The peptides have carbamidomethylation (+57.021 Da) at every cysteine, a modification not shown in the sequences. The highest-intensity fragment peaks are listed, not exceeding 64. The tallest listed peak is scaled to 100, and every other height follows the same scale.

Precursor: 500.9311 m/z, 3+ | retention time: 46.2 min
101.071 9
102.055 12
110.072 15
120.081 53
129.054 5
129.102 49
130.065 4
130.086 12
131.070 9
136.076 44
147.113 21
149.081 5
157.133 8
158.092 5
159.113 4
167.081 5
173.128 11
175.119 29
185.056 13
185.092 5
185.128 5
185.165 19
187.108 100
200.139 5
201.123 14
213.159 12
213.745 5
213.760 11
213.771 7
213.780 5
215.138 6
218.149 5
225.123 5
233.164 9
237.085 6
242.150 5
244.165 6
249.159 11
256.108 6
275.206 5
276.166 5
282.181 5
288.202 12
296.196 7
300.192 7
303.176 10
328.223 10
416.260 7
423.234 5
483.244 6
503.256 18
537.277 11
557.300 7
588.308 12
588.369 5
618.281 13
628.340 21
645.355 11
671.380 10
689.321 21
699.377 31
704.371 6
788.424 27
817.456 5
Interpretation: RASLEAAIADAEQR
Confidence: confident
Mods: none
Monoisotopic mass: 1499.7692 Da
Bonds covered: 9 of 13
Protein: Keratin, type II cytoskeletal 8 (Krt8, P11679)
Position in protein: 334-347
Cleavage: one end was not made by the enzyme
Peak identities:
* 101.071 = Imm-Q
* 102.055 = Imm-E
* 158.092 = b3++
* 175.119 = y1
* 303.176 = y2
* 503.256 = y4
* 557.300 = b5
* 618.281 = y5
* 628.340 = b6
* 671.380 = a7
* 689.321 = y6
* 699.377 = b7

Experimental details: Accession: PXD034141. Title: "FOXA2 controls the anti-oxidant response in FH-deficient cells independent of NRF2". The sample analysed here came from Mus musculus. Sample details: strain: Fh1-/- clone 1 cell line; material: cells; genotype: Fh1 knockout; time: 48 hours culture; extract: RIME immunoprecipitation, on-bead tryptic digest. Digest: trypsin. Tandem mass spectra were obtained on Q Exactive HF by means of HCD fragmentation.